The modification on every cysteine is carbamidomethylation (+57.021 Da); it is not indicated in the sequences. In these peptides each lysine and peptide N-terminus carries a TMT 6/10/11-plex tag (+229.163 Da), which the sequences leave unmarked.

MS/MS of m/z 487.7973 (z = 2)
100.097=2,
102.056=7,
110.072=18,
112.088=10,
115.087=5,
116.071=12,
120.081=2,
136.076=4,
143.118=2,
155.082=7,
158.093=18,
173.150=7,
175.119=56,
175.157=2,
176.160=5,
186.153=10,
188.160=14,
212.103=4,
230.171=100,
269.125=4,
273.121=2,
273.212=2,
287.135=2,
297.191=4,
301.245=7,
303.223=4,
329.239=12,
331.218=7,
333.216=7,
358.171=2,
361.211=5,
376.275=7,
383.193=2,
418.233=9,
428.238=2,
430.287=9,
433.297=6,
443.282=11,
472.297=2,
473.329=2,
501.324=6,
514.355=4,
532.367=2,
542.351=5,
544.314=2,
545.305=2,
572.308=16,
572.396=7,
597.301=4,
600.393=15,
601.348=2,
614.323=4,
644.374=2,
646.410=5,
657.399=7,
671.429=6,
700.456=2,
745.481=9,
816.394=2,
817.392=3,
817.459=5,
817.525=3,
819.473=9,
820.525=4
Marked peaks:
175.12: y1+
545.31: y5+
644.37: y6+
331.22: b1+
430.29: b2+
600.39: b4+
671.43: b5+
158.09: y1-NH3+
287.14: y2-NH3+
358.17: y3-NH3+
303.22: a1+
572.40: a4+
102.06: E immonium
112.09: R-NH3 immonium
230.17: tag ion
Proposed peptides:
- TVGLAER (prob. 0.95)
Formula: C39[13C]4H76N11[15N]O13
Monoisotopic mass: 973.5759 Da
Intensity explained: 48%
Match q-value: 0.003
Organism: Mus musculus
Order not shown by the fragments: G3-L4

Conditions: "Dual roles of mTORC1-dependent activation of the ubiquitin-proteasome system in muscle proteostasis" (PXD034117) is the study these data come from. Sample origin: Mus musculus. The sample: material: skeletal muscle. Digestion enzyme: trypsin. The mass spectrometer was Q Exactive HF.